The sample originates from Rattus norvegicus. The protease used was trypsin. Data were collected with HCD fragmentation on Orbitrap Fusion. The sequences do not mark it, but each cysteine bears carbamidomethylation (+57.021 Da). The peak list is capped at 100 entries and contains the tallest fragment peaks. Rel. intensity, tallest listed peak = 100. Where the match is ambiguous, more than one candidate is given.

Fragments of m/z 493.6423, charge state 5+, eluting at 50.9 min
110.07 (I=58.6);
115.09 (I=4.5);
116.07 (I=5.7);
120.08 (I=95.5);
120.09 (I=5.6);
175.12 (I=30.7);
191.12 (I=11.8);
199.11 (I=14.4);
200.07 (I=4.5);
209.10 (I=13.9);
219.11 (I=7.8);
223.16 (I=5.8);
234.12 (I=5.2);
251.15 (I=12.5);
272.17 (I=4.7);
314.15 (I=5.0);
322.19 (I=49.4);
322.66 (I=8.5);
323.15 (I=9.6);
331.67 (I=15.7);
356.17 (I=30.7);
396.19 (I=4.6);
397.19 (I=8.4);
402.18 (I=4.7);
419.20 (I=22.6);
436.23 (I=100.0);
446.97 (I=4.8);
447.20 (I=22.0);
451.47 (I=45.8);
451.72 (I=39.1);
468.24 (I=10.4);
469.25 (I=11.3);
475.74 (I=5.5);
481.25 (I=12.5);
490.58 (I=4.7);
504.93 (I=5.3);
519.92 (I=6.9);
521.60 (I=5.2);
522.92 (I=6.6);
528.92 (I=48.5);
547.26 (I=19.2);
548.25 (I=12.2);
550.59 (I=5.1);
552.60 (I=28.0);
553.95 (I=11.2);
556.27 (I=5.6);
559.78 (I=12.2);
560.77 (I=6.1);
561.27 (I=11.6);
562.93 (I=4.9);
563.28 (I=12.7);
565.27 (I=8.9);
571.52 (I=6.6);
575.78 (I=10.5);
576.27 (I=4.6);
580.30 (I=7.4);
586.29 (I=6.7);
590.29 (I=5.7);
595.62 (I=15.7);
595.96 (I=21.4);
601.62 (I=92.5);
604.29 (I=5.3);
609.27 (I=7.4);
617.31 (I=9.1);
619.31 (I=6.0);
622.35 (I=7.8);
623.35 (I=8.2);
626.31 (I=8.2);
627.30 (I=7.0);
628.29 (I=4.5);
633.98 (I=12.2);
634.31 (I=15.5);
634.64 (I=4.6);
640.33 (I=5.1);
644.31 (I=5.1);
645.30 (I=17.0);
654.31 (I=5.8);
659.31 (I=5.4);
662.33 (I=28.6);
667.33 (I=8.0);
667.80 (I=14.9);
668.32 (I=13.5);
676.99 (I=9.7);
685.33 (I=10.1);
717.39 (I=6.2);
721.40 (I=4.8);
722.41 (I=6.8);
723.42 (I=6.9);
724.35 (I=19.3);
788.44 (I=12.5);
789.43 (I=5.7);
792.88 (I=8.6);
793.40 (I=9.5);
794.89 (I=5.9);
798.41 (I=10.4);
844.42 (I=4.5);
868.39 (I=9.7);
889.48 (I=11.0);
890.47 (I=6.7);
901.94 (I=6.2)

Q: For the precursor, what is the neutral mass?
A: 2463.175 Da; that is (m/z − 1.00728) times 5.

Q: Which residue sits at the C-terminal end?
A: R = arginine.

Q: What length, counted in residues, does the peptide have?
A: It contains 20 residues.

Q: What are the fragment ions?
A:
  110.07 Imm-H
  120.08 Imm-F
  175.12 y_1
  191.12 a_2
  209.10 int. AH
  219.11 b_2
  223.16 int. HL-CO
  251.15 int. HL
  322.19 y_2
  322.66 y_5-H2O++
  323.15 y_5-NH3++
  331.67 y_5++
  356.17 b_3
  419.20 y_3-NH3
  436.23 y_3
  468.24 b_8++
  469.25 b_4
  547.26 y_4-H2O
  548.25 b_9++
  563.28 b_14+++
  565.27 y_4
  601.62 b_15+++
  633.98 b_16+++
  634.31 b_16+++ iso1
  644.31 y_5-H2O
  645.30 y_5-NH3
  662.33 y_5
  676.99 b_17+++
  685.33 b_6
  794.89 b_13++
  798.41 b_7
  844.42 b_14++
  901.94 b_15++

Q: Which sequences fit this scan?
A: FAHLSELHCDKLHVDPENFR
Estimated confidence: 0.99
Runners-up: n/a

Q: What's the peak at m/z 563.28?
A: m/z 563.28, ion b_14+++, the first 14 residues (FAHLSELHCDKLHV), charge 3+.

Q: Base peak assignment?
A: The peak at m/z 436.23 comes from y_3, that is, the last 3 residues (NFR), charge 1+.